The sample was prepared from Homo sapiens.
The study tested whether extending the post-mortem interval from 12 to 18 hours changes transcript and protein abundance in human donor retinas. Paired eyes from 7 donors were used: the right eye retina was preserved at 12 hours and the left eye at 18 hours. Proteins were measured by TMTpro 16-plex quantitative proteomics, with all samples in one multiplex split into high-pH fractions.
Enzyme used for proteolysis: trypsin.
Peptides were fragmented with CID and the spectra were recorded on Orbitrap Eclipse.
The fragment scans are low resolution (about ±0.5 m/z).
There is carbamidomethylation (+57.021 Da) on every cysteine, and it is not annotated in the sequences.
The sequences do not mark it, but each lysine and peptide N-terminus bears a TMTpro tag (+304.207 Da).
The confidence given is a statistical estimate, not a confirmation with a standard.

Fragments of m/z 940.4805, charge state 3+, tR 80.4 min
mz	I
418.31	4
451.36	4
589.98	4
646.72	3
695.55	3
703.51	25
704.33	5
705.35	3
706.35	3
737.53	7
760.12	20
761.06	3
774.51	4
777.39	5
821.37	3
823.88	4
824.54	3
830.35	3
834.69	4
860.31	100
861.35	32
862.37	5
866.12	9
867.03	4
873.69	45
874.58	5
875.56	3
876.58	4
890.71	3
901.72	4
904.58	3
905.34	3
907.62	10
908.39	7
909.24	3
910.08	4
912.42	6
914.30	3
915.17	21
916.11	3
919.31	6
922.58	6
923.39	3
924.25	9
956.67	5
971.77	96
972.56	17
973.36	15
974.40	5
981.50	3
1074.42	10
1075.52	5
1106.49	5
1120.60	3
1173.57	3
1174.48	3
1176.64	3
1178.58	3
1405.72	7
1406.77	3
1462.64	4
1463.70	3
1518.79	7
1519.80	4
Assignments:
418.31,y3+
860.31,y7+
973.36,y8+
1074.42,y9+
1173.57,y10+
1178.58,b9+
1405.72,b11+
703.51,b11++
1518.79,b12+
760.12,b12++
823.88,b13++
873.69,b14++
924.25,b15++
915.17,b15-H2O++
971.77,b16-H2O++
861.35,y7+ 13C
974.40,y8+ 13C
1075.52,y9+ 13C
1406.77,b11+ 13C
1519.80,b12+ 13C
Rank 1: TTASGVEDLNIIQVTIPDDDNER
Estimated confidence: highly likely, 90%
Precursor error: +1.4 ppm
Matched intensity: 68%
Cleavages seen: 8 of 22
Protein: General transcription factor II-I (GTF2I, P78347)
Protein's organism: Homo sapiens
Measured neutral mass: 2818.420 Da
Specificity: one end was not made by the enzyme
Stretches of unproven order: T1-L9, N10-I11, P17-D20, N21-R23